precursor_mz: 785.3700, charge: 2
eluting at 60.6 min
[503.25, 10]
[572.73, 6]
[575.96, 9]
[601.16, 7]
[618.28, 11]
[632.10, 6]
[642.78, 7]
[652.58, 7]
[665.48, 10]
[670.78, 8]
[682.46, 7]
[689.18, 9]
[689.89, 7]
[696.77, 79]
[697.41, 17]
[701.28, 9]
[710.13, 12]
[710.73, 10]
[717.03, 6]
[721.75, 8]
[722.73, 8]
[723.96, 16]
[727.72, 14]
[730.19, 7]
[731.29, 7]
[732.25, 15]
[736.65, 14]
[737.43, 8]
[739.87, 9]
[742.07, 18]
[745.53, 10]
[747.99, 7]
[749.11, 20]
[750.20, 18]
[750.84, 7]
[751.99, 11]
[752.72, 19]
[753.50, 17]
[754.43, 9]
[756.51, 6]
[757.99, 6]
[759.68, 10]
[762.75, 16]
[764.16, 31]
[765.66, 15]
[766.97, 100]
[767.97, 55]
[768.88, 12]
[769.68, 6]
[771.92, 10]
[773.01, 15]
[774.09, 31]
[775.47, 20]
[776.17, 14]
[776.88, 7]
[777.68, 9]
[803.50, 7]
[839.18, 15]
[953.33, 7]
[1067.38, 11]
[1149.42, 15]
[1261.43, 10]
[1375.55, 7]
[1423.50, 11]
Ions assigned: y4 (503.25), y5 (618.28), y6 (731.29), y11 (1261.43), y12 (1375.55), b7 (839.18), b9 (1067.38), b12 (1423.50), y5-NH3 (601.16), precursor-H2O(2+) (776.17)
Candidate sequences:
1. [+57.0215]-HNIC[+57.0215]DAAIDNLEK [likely]
Precursor neutral mass: 1568.725 Da

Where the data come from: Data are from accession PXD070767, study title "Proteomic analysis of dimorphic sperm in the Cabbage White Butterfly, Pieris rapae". Sample origin: Pieris rapae rapae. Sperm from ejaculatory duct separated by panning in PBS with protease inhibitor, pelleted; tryptic peptides on 50 cm PepMap C18, 240 min gradient, Orbitrap Fusion Lumos DDA positive mode, CID MS2; label-free quantification in Proteome Discoverer 2.4. Experimental condition: health: wild-caught adult male. The digesting enzyme was trypsin. Instrument = Orbitrap Fusion Lumos; fragmentation = CID. Fragments were measured at unit resolution, so match them within 0.5 m/z.